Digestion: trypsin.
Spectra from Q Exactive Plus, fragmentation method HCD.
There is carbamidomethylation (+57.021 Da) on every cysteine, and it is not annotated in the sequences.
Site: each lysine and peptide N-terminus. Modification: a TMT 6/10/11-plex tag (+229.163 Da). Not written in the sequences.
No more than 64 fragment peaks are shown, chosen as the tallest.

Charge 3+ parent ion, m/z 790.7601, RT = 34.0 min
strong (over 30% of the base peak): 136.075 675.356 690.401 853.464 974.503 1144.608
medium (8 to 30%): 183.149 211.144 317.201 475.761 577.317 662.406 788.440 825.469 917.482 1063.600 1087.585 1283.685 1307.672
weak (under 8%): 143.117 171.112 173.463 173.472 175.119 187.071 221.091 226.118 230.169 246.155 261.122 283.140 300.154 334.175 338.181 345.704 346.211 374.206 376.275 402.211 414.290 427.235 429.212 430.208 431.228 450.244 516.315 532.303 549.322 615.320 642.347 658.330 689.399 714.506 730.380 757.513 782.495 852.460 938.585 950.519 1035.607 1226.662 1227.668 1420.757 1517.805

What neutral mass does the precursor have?
Neutral mass: 2369.258 Da; formula: (m/z − 1.00728) × 3.

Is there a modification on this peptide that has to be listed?
No, there is none to report.

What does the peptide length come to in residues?
Residue count: 19.

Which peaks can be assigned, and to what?
y1 +R	175.119
y2 +A	246.155
y4 +GF	450.244
y6 +PQ	675.356
y6(2+)	338.181
y7 +L	788.440
y8 +E	917.482
y9 +G	974.503
y10 +L	1087.585
y11 +G	1144.608
y12 +Y	1307.672
y13 +L	1420.757
y14 +P	1517.805
b1 +S	317.201
b3 +PY	577.317
b4 +I	690.401
b5 +Y	853.464
b6 +P	950.519
b7 +L	1063.600
b8 +Y	1226.662
b9 +G	1283.685
y6-17	658.330
a3	549.322
a4	662.406
a5	825.469
a7	1035.607
GL-28 internal	143.117
GL internal	171.112
PL-28 internal	183.149
GE internal	187.071
PL internal	211.144
YG internal	221.091
PQ internal	226.118
PY internal	261.122
PQG internal	283.140
LGE internal	300.154
LYG internal	334.175
PYI internal	374.206
PQGF internal	430.208
PLYG internal	431.228
imm(Y)	136.075
tag ion	230.169
b8 isotope	1227.668

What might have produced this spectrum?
{"SPYIYPLYGLGELPQGFAR": "99%"}

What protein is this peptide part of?
Rab GDP dissociation inhibitor (CTHT_0029670, G0S8F2, Chaetomium thermophilum), residues 234 to 252.

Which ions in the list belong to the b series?
b1, b3, b4, b5, b6, b7, b8 and b9.

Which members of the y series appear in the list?
y1, y2, y4, y6, y7, y8, y9, y10, y11, y12, y13 and y14.

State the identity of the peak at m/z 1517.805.
What appears at m/z 1517.805 is y14, namely the last 14 residues (PLYGLGELPQGFAR), charge 1+.